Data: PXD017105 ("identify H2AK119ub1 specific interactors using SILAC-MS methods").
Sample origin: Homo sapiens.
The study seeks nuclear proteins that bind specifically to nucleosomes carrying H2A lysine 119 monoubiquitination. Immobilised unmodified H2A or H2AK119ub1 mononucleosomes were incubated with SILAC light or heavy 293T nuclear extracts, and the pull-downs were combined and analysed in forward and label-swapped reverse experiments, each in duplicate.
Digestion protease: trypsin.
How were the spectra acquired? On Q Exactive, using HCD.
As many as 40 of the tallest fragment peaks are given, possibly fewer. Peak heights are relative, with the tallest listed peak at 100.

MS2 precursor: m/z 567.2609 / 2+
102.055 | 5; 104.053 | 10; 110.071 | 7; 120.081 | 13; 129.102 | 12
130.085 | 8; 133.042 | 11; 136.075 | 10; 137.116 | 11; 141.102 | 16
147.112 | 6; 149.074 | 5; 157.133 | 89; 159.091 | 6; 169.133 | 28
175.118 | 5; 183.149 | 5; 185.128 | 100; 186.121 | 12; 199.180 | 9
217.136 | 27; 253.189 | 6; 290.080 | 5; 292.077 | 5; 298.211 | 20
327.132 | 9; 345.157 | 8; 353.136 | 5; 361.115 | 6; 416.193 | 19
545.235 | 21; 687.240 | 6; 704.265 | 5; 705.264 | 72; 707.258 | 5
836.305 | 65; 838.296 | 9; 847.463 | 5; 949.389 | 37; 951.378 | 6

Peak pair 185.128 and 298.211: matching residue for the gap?
Observed 113.083, residue mass 113.084, matched to leucine or isoleucine (L/I).

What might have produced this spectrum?
  ALLMC(+57.02)EAC(+57.02)R(+10.01) (confidence 99%)

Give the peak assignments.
[(102.055, "immonium E"), (104.053, "immonium M"), (133.042, "immonium C(cam)"), (157.133, "a2"), (185.128, "b2"), (290.080, "int C(+57.02)E"), (292.077, "int MC(+57.02)"), (298.211, "b3"), (345.157, "y2"), (353.136, "y5^2+"), (361.115, "int C(+57.02)EA"), (416.193, "y3"), (545.235, "y4"), (705.264, "y5"), (836.305, "y6"), (949.389, "b8")]

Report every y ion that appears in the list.
y2, y3, y4, y5 and y6.